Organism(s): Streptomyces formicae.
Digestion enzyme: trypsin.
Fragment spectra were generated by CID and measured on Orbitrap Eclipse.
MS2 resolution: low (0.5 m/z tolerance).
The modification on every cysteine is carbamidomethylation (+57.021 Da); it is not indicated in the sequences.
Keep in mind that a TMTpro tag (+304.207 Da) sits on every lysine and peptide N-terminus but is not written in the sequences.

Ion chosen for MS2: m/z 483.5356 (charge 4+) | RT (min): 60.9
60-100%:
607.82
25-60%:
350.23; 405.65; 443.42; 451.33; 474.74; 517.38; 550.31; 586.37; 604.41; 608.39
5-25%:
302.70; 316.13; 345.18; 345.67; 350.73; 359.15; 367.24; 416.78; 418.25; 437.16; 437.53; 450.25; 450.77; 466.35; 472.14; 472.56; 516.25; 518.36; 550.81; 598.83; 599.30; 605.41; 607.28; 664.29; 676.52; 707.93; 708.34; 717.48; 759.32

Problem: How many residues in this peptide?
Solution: Number of residues: 12.

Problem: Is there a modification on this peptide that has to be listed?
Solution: No, nothing to report.

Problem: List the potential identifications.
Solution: IVSLDQAHSPQK
Certainty: 99%

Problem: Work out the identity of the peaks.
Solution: 451.33 y1 +K, 676.52 y3 +PQ, 450.77 y5^2 +HS, 550.31 y7^2 +QA, 367.24 y7^3, 607.82 y8^2 +D, 405.65 y8^3, 664.29 y9^2 +L, 443.42 y9^3, 707.93 y10^2 +S, 418.25 b1 +I, 517.38 b2 +V, 604.41 b3 +S, 717.48 b4 +L, 516.25 b7^2 +DQA, 598.83 y8-H2O^2, 586.37 b3-H2O, 518.36 b2 isotope, 605.41 b3 isotope

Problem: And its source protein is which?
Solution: Radical SAM domain protein (KY5_6968c, A0A291QKE9), residues 23 to 34.